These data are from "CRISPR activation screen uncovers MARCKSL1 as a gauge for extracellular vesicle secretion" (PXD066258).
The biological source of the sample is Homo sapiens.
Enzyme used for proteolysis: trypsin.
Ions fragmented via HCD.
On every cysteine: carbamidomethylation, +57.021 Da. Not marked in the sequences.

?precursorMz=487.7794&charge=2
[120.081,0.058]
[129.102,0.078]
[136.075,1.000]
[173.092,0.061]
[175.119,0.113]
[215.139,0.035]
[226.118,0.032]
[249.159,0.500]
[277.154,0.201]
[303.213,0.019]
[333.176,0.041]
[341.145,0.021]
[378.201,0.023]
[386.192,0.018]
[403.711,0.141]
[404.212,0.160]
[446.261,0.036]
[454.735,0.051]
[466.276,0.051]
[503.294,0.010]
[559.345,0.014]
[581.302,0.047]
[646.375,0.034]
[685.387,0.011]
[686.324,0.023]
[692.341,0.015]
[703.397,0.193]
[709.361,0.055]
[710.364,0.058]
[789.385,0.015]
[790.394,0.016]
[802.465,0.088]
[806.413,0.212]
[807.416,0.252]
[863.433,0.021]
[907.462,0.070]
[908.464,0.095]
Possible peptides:
- ATVGSLLGEK (strong, 90%)
Modifications: none
Formula: C42H75N11O15
Error: -0.2 ppm
Matched intensity: 14%
Backbone bonds with an ion: 6 of 9
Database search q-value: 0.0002
From protein: HEAT repeat-containing protein 5B (HEATR5B, Q9P2D3)
Location: 363-372
Species: Homo sapiens
Measured neutral mass: 973.544 Da
Order taken from the database: A1-T2, G8-K10
Fragment annotation:
y1-H2O 129.102
b2 173.092
y3 333.176
y4 446.261
y5 559.345
y6 646.375
y7-H2O 685.387
y7 703.397
y8 802.465